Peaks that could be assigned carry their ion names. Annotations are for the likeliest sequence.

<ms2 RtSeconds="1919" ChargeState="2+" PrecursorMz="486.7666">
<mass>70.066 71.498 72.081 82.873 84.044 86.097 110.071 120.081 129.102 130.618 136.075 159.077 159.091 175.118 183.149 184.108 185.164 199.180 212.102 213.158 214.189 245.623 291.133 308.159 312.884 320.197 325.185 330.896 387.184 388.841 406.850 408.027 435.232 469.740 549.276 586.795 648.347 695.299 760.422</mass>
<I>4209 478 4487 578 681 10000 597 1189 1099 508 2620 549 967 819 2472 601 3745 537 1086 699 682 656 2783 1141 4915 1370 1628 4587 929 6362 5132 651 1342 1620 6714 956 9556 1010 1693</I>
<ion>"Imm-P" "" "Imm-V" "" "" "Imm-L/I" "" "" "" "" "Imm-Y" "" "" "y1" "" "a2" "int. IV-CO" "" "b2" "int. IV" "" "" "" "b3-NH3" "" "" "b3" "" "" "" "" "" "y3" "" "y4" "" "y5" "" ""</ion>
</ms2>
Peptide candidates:
- NPIVNYPR	highly likely
Theoretical neutral mass: 971.5189 Da
Cleavages seen: 5 of 7
Order taken from the database: N1-P2, Y6-P7

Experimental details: Organism: Paramecium tetraurelia. The proteins had been digested by trypsin. Instrument: timsTOF Pro 2.